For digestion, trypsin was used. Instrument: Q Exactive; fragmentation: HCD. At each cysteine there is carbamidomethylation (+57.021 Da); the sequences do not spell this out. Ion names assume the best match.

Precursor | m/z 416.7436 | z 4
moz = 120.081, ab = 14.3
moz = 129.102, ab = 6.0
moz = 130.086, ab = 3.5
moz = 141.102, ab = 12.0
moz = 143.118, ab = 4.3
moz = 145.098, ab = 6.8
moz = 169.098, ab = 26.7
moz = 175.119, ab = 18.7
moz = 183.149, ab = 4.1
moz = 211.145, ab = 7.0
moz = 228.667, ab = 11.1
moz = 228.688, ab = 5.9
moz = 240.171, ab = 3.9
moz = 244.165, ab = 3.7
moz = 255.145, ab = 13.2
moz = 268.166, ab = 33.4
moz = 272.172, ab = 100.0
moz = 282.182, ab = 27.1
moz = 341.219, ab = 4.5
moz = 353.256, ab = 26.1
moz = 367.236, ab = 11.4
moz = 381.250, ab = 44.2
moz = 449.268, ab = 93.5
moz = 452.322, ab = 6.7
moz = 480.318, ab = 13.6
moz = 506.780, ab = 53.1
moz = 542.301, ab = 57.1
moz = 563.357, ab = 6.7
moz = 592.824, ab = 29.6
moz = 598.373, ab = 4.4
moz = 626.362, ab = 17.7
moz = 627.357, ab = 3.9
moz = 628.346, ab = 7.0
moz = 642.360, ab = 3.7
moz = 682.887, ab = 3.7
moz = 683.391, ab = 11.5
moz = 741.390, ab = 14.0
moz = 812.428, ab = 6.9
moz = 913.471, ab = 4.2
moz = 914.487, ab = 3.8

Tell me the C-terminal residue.
The residue is arginine (R).

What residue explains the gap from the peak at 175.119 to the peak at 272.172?
The gap comes to 97.053. The residue that fits is proline (P), residue mass 97.053.

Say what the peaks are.
175.12: y1 +R
272.17: y2 +P
628.35: y5 +LNE
449.27: y7^2 +LR
506.78: y8^2 +D
542.30: y9^2 +A
592.82: y10^2 +T
642.36: y11^2 +V
211.15: b2 +LP
282.18: b3 +A
381.25: b4 +V
480.32: b5 +V
255.15: y2-NH3
682.89: y12-H2O^2
563.36: b6-H2O
183.15: a2
353.26: a4
452.32: a5
141.10: internal-PA-CO
169.10: internal-PA
268.17: internal-PAV
367.24: internal-PAVV

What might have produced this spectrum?
LPAVVTADLRLNEPR
ID confidence: 99%

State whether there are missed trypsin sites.
Yes: after R10 (1 in all).

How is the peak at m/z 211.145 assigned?
Peak m/z 211.145 -> b2: the first 2 residues (LP), charge 1+.

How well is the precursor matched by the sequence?
Calculated m/z 416.7427 implies an error of +2.2 ppm.